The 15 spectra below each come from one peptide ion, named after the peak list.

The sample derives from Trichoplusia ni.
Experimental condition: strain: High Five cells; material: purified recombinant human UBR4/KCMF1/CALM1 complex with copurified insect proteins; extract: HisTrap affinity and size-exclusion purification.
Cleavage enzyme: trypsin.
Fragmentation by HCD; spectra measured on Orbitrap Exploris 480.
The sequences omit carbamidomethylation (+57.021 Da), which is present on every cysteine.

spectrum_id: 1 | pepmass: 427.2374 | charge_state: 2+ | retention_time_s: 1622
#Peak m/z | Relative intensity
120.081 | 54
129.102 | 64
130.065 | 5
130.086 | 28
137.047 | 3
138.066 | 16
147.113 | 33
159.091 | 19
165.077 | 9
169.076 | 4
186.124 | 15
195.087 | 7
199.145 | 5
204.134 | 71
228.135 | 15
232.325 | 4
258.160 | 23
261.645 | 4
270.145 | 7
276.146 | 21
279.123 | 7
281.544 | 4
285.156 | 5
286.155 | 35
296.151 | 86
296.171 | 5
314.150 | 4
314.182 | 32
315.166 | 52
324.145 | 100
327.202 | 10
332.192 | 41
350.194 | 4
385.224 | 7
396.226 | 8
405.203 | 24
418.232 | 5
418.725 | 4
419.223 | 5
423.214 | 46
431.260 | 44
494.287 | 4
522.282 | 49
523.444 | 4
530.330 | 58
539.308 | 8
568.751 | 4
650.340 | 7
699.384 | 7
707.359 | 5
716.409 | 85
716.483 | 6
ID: HWVVQGK (secure, 99%)
Formula: C40H60N12O9
Calculated monoisotopic mass: 852.4606 Da
Protein: 39S ribosomal protein L37, mitochondrial (LOC113504867, A0A7E5WS78)
Order not fixed by the main ion series: none
Assigned peaks:
y1: 147.11
y2: 204.13
y3: 332.19
y4: 431.26
y5: 530.33
y6: 716.41
b2: 324.15
b3: 423.21
b4: 522.28
b4(2+): 261.65
b5: 650.34
b6: 707.36
y1-18: 129.10
y1-17: 130.09
y2-18: 186.12
y3-18: 314.18
y3-17: 315.17
y6-17: 699.38
y6-17(2+): 350.19
b3-18: 405.20
a2: 296.15
a4: 494.29
precursor-18(2+): 418.23
precursor-17(2+): 418.73
internal-VV: 199.15
internal-VQ: 228.14
internal-WV-28: 258.16
internal-VQG: 285.16
internal-WV: 286.16
internal-VVQ: 327.20
internal-WVV: 385.22
immonium W: 159.09

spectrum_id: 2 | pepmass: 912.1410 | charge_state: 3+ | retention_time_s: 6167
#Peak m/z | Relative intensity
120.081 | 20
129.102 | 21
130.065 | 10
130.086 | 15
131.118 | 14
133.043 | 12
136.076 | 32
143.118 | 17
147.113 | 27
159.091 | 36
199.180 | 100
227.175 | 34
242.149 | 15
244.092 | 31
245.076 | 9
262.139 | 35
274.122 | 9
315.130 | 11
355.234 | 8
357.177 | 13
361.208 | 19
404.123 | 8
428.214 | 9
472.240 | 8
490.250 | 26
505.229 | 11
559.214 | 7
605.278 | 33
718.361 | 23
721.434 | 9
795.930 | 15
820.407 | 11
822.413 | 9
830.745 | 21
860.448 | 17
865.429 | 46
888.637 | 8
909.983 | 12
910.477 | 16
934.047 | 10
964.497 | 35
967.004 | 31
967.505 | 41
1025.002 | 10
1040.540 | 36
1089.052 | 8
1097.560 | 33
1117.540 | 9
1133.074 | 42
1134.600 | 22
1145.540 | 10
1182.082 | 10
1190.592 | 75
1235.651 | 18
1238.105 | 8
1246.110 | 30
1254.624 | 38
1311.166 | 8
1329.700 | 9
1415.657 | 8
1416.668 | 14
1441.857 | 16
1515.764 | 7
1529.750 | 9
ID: LLQDANFNVERAQTGIVFLDEVDK (secure, 99%)
Formula: C121H192N32O40
Calculated monoisotopic mass: 2733.3974 Da
Protein: ATP-dependent Clp protease ATP-binding subunit clpX-like, mitochondrial isoform X2 (LOC113493766, A0A7E5VGY0)
Order not fixed by the main ion series: R11-Q13, G15-I16
Assigned peaks:
y1: 147.11
y2: 262.14
y3: 361.21
y4: 490.25
y5: 605.28
y6: 718.36
y7: 865.43
y8: 964.50
y10: 1134.60
y11: 1235.65
y14(2+): 795.93
y15(2+): 860.45
y16(2+): 909.98
y17(2+): 967.00
y18(2+): 1040.54
y19(2+): 1097.56
y20(2+): 1133.07
y21(2+): 1190.59
y22(2+): 1254.62
y23(2+): 1311.17
b2: 227.18
b3: 355.23
y1-18: 129.10
y1-17: 130.09
y4-18: 472.24
y19-17(2+): 1089.05
y21-17(2+): 1182.08
y22-17(2+): 1246.11
b15-18(2+): 820.41
a2: 199.18
internal-LQ: 242.15
internal-QD: 244.09
internal-DE: 245.08
internal-QDA: 315.13
internal-LQD: 357.18
internal-LQDA: 428.21
internal-FLDE: 505.23
immonium F: 120.08
y16(2+) M+1: 910.48
y17(2+) M+1: 967.51

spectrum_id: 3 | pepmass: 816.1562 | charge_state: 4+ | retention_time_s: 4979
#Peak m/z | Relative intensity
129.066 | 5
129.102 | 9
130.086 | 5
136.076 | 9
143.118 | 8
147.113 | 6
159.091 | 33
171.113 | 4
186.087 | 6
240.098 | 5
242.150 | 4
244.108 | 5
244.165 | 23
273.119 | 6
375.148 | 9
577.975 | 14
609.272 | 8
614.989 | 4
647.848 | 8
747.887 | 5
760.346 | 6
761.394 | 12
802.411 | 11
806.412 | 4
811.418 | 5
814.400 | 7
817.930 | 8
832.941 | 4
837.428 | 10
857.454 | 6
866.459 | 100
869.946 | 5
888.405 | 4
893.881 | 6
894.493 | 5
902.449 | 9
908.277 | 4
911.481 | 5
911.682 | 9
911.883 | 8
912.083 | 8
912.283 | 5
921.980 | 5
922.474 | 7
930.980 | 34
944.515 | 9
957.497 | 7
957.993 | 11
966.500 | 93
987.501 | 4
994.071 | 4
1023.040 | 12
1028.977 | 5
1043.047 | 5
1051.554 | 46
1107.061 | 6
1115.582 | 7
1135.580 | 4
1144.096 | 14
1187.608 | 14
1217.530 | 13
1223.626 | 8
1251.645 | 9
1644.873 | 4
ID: MGWSAGGLGASGQGIAEPISGGIVRDRQDQYK (probable, 90%)
Formula: C139H221N43O46S
Calculated monoisotopic mass: 3260.5997 Da
Order not fixed by the main ion series: M1-W3, S4-L8, G9-A10, S20-D26, R27-Y31
Assigned peaks:
y1: 147.11
y6: 837.43
y13(2+): 761.39
y14(2+): 817.93
y15(2+): 866.46
y15(3+): 577.98
y16(2+): 930.98
y17(2+): 966.50
y18(2+): 1023.04
y19(2+): 1051.55
y20(2+): 1115.58
y21(2+): 1144.10
y22(2+): 1187.61
y24(2+): 1251.65
b3: 375.15
b8: 760.35
b10: 888.41
b14: 1217.53
y1-18: 129.10
y1-17: 130.09
y15-18(2+): 857.45
y16-18(2+): 921.98
y16-17(2+): 922.47
y17-18(2+): 957.50
y17-17(2+): 957.99
y19-17(2+): 1043.05
y20-17(2+): 1107.06
y21-17(2+): 1135.58
internal-AG: 129.07
internal-GL-28: 143.12
internal-GL: 171.11
internal-GQ: 186.09
internal-LGA: 242.15
internal-GW: 244.11
internal-SGQ: 273.12
immonium Y: 136.08
immonium W: 159.09

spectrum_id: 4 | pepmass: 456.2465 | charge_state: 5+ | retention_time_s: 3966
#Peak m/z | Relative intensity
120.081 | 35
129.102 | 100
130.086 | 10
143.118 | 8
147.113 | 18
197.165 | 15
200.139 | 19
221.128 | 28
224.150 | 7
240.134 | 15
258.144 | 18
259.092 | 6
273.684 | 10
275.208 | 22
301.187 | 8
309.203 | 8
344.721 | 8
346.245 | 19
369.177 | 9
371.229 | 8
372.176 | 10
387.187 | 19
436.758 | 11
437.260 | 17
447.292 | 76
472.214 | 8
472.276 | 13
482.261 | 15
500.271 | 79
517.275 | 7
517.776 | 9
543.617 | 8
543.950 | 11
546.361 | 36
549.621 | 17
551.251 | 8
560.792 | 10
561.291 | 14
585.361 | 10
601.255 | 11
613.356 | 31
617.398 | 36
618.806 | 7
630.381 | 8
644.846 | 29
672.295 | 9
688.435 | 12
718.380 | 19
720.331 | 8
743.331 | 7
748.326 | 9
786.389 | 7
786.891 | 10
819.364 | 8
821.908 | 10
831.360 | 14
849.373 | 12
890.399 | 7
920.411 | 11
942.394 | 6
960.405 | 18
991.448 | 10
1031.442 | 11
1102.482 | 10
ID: KEELLQTFAREDEAAVTAKK (secure, 98%)
Formula: C99H165N27O34
Calculated monoisotopic mass: 2276.2012 Da
Protein: Ribosomal protein L19 (LOC113496638, A0A7E5VTX2)
Order not fixed by the main ion series: K1-E2, Q6-T7, A9-E13
Assigned peaks:
y1: 147.11
y2: 275.21
y3: 346.25
y4: 447.29
y4(2+): 224.15
y5: 546.36
y5(2+): 273.68
y6: 617.40
y6(2+): 309.20
y7: 688.44
y7(2+): 344.72
y12(2+): 644.85
y13(2+): 718.38
b2: 258.14
b3: 387.19
b4: 500.27
b5: 613.36
y1-18: 129.10
y1-17: 130.09
b2-18: 240.13
b3-18: 369.18
b4-18: 482.26
b13-18(2+): 786.39
b14-18(2+): 821.91
a4: 472.28
a5: 585.36
internal-AK: 200.14
internal-EE: 259.09
internal-TAK: 301.19
internal-EEL: 372.18
internal-ARED: 472.21
immonium F: 120.08
b13-18(2+) M+1: 786.89

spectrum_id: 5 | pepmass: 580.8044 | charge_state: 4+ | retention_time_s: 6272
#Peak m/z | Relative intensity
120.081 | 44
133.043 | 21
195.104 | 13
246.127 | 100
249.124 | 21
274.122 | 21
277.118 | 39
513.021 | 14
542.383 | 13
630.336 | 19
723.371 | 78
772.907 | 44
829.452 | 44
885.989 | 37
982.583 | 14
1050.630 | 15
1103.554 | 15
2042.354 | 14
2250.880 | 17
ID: CLFELLVDAKRELQNQSEK (probable, 90%)
Formula: C100H166N28O33S
Calculated monoisotopic mass: 2319.1893 Da
Protein: Chromosome-associated kinesin KIF4 isoform X1 (LOC113498753, A0A7E5W251)
Order not fixed by the main ion series: C1-L2, F3-E4, D8-A9, K10-N15, Q16-K19
Assigned peaks:
y4(2+): 246.13
y10(2+): 630.34
y12(2+): 723.37
y13(2+): 772.91
y14(2+): 829.45
y15(2+): 885.99
b2: 274.12
a1: 133.04
internal-FE-28: 249.12
internal-FE: 277.12
immonium F: 120.08

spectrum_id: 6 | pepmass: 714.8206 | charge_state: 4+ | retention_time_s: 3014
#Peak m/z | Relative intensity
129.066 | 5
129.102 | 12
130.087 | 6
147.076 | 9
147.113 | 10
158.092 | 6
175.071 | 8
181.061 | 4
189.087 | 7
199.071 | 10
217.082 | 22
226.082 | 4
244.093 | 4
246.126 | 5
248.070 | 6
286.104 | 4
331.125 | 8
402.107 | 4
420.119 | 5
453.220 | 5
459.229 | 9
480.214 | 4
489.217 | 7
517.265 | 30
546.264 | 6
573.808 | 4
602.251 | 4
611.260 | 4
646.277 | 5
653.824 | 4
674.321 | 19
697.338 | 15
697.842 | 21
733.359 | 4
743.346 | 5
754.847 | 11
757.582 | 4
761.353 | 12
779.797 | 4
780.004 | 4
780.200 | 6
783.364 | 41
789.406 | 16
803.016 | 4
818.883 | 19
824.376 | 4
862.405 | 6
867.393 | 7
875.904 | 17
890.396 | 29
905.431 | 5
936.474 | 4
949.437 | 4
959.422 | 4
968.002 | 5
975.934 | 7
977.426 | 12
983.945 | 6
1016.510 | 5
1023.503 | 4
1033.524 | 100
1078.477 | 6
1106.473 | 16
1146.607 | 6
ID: SSQRSQSESENAGDSCIPFPRTCGAK (secure, 99%)
Formula: C113H182N38O45S2
Calculated monoisotopic mass: 2855.2563 Da
Protein: GATOR complex protein WDR59 (LOC113493264, A0A7E5VFD9)
Order not fixed by the main ion series: Q3-R4, P20-A25
Assigned peaks:
y1: 147.11
y7: 789.41
y8: 936.47
y9: 1033.52
y9(2+): 517.27
y10: 1146.61
y10(2+): 573.81
y11(2+): 653.82
y12(2+): 697.34
y13(2+): 754.85
y14(2+): 783.36
y15(2+): 818.88
y16(2+): 875.90
y18(2+): 983.95
b2: 175.07
b4: 459.23
b5: 546.26
b6: 674.32
b7: 761.35
b8: 890.40
b9: 977.43
b9(2+): 489.22
b10: 1106.47
b12(2+): 646.28
y1-18: 129.10
y1-17: 130.09
y16-17(2+): 867.39
b3-17: 286.10
b7-18: 743.35
b9-18: 959.42
b9-18(2+): 480.21
b11-17(2+): 602.25
a2: 147.08
a7: 733.36
a8: 862.41
a9: 949.44
a10: 1078.48
internal-AG: 129.07
internal-SE-28: 189.09
internal-SE-18: 199.07
internal-SE: 217.08
internal-EN-18: 226.08
internal-EN: 244.09
internal-SC: 248.07
internal-SEN: 331.13
internal-GDSC: 420.12
y12(2+) M+1: 697.84

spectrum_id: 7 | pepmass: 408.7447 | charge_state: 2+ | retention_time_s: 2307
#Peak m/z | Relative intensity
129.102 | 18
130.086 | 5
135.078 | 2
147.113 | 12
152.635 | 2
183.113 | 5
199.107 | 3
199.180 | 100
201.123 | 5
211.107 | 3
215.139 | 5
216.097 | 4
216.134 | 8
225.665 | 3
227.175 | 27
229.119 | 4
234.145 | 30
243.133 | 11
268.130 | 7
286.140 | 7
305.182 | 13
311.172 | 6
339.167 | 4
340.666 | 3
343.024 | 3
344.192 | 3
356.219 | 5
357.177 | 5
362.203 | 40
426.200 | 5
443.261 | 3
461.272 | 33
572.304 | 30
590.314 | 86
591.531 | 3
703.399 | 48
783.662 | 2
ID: LLEVGASK (secure, 99%)
Formula: C36H65N9O12
Calculated monoisotopic mass: 815.4753 Da
Protein: Protein purity of essence (LOC113494523, A0A7E5VK81)
Order not fixed by the main ion series: none
Assigned peaks:
y1: 147.11
y2: 234.15
y3: 305.18
y4: 362.20
y5: 461.27
y6: 590.31
y7: 703.40
b2: 227.18
b3: 356.22
y1-18: 129.10
y1-17: 130.09
y2-18: 216.13
y4-18: 344.19
y5-18: 443.26
y6-18: 572.30
a2: 199.18
internal-EV-28: 201.12
internal-EV-18: 211.11
internal-LE-28: 215.14
internal-GAS: 216.10
internal-EV: 229.12
internal-LE: 243.13
internal-EVG-18: 268.13
internal-EVG: 286.14
internal-EVGA: 357.18

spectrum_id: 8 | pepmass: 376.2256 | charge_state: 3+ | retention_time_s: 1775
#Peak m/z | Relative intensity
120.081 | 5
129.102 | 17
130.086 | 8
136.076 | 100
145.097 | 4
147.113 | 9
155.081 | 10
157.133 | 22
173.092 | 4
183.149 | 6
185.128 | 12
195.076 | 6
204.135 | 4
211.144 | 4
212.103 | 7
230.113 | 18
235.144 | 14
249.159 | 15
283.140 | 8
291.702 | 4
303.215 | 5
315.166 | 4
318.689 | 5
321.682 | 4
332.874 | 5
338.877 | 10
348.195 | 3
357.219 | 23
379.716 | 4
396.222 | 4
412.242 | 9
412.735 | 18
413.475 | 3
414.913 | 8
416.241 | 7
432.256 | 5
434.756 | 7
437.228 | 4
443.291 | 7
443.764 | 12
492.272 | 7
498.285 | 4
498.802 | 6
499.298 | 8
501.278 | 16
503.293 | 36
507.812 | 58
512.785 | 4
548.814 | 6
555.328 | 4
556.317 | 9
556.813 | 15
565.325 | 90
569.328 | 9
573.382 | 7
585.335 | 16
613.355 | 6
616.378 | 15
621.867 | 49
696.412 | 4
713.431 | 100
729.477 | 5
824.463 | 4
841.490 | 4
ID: LATQPLAERK (secure, 99%)
Formula: C49H87N15O15
Calculated monoisotopic mass: 1125.6506 Da
Protein: Uncharacterized protein LOC113505135 (LOC113505135, A0A7E5WSA1)
Order not fixed by the main ion series: L1-A2
Assigned peaks:
y1: 147.11
y2: 303.22
y3: 432.26
y4: 503.29
y5: 616.38
y6: 713.43
y6(2+): 357.22
y7: 841.49
b2: 185.13
y1-18: 129.10
y1-17: 130.09
y7-18(2+): 412.24
y7-17(2+): 412.74
y9-18(2+): 498.29
b4-18: 396.22
a2: 157.13

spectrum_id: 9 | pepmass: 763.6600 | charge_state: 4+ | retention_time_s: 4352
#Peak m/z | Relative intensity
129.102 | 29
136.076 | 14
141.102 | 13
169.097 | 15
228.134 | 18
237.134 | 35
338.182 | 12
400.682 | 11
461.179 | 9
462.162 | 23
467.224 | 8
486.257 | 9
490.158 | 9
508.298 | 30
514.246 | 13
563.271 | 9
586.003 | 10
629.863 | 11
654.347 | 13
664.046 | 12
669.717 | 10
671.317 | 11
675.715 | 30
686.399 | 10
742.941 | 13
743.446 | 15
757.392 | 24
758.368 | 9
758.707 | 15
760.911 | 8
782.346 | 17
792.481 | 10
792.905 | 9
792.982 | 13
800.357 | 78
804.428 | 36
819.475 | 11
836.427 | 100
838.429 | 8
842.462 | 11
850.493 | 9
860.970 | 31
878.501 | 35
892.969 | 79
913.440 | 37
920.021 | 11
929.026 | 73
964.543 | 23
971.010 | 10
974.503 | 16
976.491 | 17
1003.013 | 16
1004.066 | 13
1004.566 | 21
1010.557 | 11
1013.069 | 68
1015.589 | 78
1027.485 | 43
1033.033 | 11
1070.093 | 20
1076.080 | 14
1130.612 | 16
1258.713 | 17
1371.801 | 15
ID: VHTEFGEINPATGDVIIKDPVTGKRETK (secure, 99%)
Formula: C134H219N37O44
Calculated monoisotopic mass: 3050.6037 Da
Protein: Protein 4.1 homolog isoform X1 (LOC113494423, A0A7E5VJS5)
Order not fixed by the main ion series: V1-H2, F5-G6, G13-D14, P20-V21, T22-K28
Assigned peaks:
y7: 819.48
y9: 1015.59
y9(2+): 508.30
y10: 1130.61
y11: 1258.71
y11(2+): 629.86
y12: 1371.80
y12(2+): 686.40
y13(2+): 742.94
y14(2+): 792.48
y16(2+): 878.50
y16(3+): 586.00
y17(2+): 929.03
y18(2+): 964.54
y19(2+): 1013.07
y19(3+): 675.72
y20(2+): 1070.09
b2: 237.13
b3: 338.18
b4: 467.22
b6: 671.32
b7: 800.36
b7(2+): 400.68
b8: 913.44
b9: 1027.49
b9(2+): 514.25
y1-18: 129.10
y17-18(2+): 920.02
y19-18(2+): 1004.07
y19-17(2+): 1004.57
b7-18: 782.35
internal-PA-28: 141.10
internal-PA: 169.10
internal-IN: 228.13
y13(2+) M+1: 743.45
y14(2+) M+1: 792.98

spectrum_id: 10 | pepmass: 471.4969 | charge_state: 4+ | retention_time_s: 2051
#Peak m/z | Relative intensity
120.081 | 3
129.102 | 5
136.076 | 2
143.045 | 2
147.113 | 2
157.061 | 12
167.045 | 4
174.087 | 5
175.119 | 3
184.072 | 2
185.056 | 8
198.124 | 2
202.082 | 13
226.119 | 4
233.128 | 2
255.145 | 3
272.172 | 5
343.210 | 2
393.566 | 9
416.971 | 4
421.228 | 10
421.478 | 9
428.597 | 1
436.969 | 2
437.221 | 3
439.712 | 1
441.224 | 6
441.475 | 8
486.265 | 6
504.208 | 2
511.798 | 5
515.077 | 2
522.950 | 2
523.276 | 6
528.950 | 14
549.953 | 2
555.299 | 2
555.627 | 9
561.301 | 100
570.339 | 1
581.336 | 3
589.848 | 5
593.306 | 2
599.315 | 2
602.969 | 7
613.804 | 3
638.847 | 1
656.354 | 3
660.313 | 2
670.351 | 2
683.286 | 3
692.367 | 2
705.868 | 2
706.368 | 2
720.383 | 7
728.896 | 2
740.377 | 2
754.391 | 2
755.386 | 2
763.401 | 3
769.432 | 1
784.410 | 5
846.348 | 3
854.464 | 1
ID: SNPQYDRPRQANLAPR (secure, 99%)
Formula: C79H127N29O25
Calculated monoisotopic mass: 1881.9558 Da
Protein: Protein PRRC2C-like (LOC113493000, A0A7E5VE28)
Order not fixed by the main ion series: Y5-D6, P8-R9, Q10-A11, N12-L13
Assigned peaks:
y1: 175.12
y2: 272.17
y3: 343.21
y5: 570.34
y7: 769.43
y9(2+): 511.80
y10(2+): 589.85
y10(3+): 393.57
y12(2+): 728.90
y12(3+): 486.27
y13(3+): 528.95
y14(3+): 561.30
y14(4+): 421.23
y15(3+): 599.32
b2: 202.08
y2-17: 255.15
y10-17(2+): 581.34
y11-17(2+): 638.85
y12-17(2+): 720.38
y13-17(2+): 784.41
b2-18: 184.07
b2-17: 185.06
a2: 174.09
internal-PQ-28: 198.12
internal-PQ: 226.12
internal-PQYD: 504.21
internal-PQYDR: 660.31
immonium Y: 136.08
y14(4+) M+1: 421.48

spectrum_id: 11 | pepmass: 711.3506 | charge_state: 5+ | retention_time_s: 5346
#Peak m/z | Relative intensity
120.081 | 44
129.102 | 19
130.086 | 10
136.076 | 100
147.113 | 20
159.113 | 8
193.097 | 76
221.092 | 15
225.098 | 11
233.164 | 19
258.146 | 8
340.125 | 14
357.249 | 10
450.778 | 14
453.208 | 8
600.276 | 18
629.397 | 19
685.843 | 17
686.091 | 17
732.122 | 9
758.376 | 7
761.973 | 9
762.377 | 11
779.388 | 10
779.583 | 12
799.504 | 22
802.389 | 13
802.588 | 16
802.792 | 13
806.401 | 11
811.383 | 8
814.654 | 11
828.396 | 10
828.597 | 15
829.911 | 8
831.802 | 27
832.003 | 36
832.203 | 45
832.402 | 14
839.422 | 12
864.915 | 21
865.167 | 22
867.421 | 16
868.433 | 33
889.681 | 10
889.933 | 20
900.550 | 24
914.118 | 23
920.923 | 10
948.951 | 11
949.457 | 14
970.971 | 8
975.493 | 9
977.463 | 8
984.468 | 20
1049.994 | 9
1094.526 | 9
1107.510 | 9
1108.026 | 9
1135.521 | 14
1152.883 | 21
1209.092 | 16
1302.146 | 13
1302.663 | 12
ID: GYGFVRFGNEDEQRNALYAMNGYTGLGSKPLK (probable, 90%)
Formula: C158H238N44O48S
Calculated monoisotopic mass: 3551.7256 Da
Protein: tRNA selenocysteine-associated protein 1 (LOC113504202, A0A7E5WNB5)
Order not fixed by the main ion series: G1-Y2, G3-A16, Y18-Y23, G25-L26, G27-K29, P30-L31
Assigned peaks:
y1: 147.11
y3: 357.25
y6: 629.40
y8: 799.50
y9: 900.55
y9(2+): 450.78
b2: 221.09
b16(2+): 920.92
b17(2+): 977.46
y1-18: 129.10
y1-17: 130.09
b8-17: 867.42
b18-18(2+): 1049.99
a2: 193.10
internal-LGS: 258.15
immonium F: 120.08
immonium Y: 136.08

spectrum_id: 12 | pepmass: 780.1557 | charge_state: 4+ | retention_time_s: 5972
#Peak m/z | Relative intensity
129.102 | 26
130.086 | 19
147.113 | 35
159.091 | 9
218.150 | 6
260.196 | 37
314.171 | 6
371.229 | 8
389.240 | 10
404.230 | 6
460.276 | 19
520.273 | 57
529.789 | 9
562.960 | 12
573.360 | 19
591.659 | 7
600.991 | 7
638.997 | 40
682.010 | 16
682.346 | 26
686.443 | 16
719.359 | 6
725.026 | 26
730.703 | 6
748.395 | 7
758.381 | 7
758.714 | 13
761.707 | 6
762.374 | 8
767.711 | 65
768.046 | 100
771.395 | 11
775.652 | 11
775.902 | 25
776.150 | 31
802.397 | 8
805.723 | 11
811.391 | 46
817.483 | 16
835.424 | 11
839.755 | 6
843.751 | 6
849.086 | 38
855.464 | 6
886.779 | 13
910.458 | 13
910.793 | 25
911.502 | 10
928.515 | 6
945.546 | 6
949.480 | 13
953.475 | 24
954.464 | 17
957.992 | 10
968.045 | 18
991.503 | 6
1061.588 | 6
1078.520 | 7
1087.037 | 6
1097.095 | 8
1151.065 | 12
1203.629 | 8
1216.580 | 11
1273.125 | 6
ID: EQLRRLFDRTQDQIDEEQMLLAELK (secure, 99%)
Formula: C133H221N39O45S
Calculated monoisotopic mass: 3116.5924 Da
Protein: DNA methyltransferase 1-associated protein 1 (LOC113497608, A0A7E5VXE6)
Order not fixed by the main ion series: E1-D8, R9-D12, I14-D15
Assigned peaks:
y1: 147.11
y2: 260.20
y3: 389.24
y4: 460.28
y5: 573.36
y6: 686.44
y7: 817.48
y8: 945.55
y10: 1203.63
b8(2+): 529.79
b12(3+): 520.27
b13(3+): 562.96
b15(2+): 957.99
b15(3+): 639.00
b16(3+): 682.01
b17(2+): 1087.04
b17(3+): 725.03
b18(2+): 1151.07
b18(3+): 767.71
b19(2+): 1216.58
b19(3+): 811.39
b20(2+): 1273.13
b20(3+): 849.09
b21(3+): 886.78
b22(3+): 910.46
b23(3+): 953.48
y1-18: 129.10
y1-17: 130.09
y3-18: 371.23
y8-17: 928.52
b12-17(2+): 771.40
b13-17(2+): 835.42
b15-17(2+): 949.48
b17-17(2+): 1078.52
precursor-18(4+): 775.65
precursor-17(4+): 775.90
internal-LAE: 314.17
b16(3+) M+1: 682.35
b18(3+) M+1: 768.05
precursor-17(4+) M+1: 776.15
b22(3+) M+1: 910.79

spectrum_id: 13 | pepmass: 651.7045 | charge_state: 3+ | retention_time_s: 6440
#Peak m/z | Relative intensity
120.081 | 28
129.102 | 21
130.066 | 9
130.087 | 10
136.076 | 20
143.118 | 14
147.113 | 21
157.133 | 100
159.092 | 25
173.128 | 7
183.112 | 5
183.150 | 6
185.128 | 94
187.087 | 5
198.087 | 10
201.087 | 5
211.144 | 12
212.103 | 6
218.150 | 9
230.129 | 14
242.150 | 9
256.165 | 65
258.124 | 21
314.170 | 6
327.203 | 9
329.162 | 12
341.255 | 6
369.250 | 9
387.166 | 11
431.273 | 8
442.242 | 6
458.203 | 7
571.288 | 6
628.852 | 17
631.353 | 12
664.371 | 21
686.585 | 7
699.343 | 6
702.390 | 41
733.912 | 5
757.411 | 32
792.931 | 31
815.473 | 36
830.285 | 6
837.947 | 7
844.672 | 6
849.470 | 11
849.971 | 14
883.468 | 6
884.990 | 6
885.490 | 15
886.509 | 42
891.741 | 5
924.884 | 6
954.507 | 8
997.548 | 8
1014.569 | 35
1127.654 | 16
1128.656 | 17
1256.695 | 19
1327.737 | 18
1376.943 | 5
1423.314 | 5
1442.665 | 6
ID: ALALAWAELQALAAERGAK (secure, 99%)
Formula: C88H145N25O25
Calculated monoisotopic mass: 1952.0843 Da
Protein: Spectrin alpha chain isoform X1 (LOC113494614, A0A7E5VKL6)
Order not fixed by the main ion series: A1-L2, A14-E15, R16-G17
Assigned peaks:
y1: 147.11
y2: 218.15
y4: 431.27
y6: 631.35
y7: 702.39
y8: 815.47
y9: 886.51
y10: 1014.57
y11: 1127.65
y12: 1256.70
y12(2+): 628.85
y13: 1327.74
y13(2+): 664.37
y14(2+): 757.41
y15(2+): 792.93
y16(2+): 849.47
y17(2+): 884.99
b2: 185.13
b3: 256.17
b4: 369.25
y1-18: 129.10
y1-17: 130.09
y10-17: 997.55
a2: 157.13
a4: 341.26
internal-AE: 201.09
internal-AW-28: 230.13
internal-LQ: 242.15
internal-AW: 258.12
internal-AEL: 314.17
internal-ALAA: 327.20
internal-AWA: 329.16
internal-WAE: 387.17
internal-ALAW: 442.24
internal-AWAE: 458.20
immonium W: 159.09
y16(2+) M+1: 849.97
y11 M+1: 1128.66

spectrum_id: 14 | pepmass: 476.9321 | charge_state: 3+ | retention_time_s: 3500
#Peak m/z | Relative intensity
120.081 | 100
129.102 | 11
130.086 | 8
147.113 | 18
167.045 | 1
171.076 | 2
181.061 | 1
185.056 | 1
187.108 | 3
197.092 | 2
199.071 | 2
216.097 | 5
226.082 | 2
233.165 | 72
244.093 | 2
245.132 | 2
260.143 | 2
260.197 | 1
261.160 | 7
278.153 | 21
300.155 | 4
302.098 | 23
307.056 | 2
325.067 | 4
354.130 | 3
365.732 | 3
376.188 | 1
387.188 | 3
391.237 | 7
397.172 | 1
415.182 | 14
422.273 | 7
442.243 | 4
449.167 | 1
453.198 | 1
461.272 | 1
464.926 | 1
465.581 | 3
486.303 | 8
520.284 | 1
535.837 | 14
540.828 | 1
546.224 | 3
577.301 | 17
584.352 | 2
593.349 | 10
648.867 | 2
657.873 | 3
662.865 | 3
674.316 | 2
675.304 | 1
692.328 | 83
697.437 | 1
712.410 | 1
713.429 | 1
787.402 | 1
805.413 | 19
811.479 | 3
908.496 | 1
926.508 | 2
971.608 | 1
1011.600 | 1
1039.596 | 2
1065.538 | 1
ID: NEDVQLRLNSIK (secure, 99%)
Formula: C60H105N19O21
Calculated monoisotopic mass: 1427.7732 Da
Protein: Protein phosphatase PP2A regulatory subunit A (LOC113494680, A0A7E5VKT5)
Order not fixed by the main ion series: R7-L8, N9-S10
Assigned peaks:
y1: 147.11
y2: 260.20
y4: 461.27
y6(2+): 365.73
y7(2+): 422.27
y8: 971.61
y8(2+): 486.30
y9(2+): 535.84
y10(2+): 593.35
y11(2+): 657.87
b2: 244.09
y1-18: 129.10
y1-17: 130.09
y6-17: 713.43
y11-18(2+): 648.87
b2-18: 226.08
b9-17: 1065.54
a2: 216.10

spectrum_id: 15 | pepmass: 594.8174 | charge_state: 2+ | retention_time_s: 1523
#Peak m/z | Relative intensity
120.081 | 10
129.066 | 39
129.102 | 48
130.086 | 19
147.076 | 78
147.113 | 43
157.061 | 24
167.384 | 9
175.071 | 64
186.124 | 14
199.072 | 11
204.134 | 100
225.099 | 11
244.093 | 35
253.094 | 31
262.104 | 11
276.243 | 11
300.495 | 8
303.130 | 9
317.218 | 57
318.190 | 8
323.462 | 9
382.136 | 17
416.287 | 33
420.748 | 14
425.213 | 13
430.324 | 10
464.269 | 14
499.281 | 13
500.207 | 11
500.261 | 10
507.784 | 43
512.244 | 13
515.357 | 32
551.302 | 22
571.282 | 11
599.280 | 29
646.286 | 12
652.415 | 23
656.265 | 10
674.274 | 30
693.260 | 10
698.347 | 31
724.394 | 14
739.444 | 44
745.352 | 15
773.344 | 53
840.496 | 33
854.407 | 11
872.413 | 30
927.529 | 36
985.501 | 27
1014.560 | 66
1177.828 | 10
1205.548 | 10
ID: SSSSTSHVVLGK (secure, 99%)
Formula: C49H85N15O19
Calculated monoisotopic mass: 1187.6146 Da
Order not fixed by the main ion series: none
Assigned peaks:
y1: 147.11
y2: 204.13
y3: 317.22
y4: 416.29
y5: 515.36
y6: 652.42
y7: 739.44
y8: 840.50
y8(2+): 420.75
y9: 927.53
y9(2+): 464.27
y10: 1014.56
y10(2+): 507.78
y11(2+): 551.30
b2: 175.07
b3: 262.10
b7: 674.27
b8: 773.34
b9: 872.41
b10: 985.50
y1-18: 129.10
y1-17: 130.09
y2-18: 186.12
b2-18: 157.06
b3-18: 244.09
b7-18: 656.27
b9-18: 854.41
a2: 147.08
a8: 745.35
internal-SH: 225.10
internal-TSHV: 425.21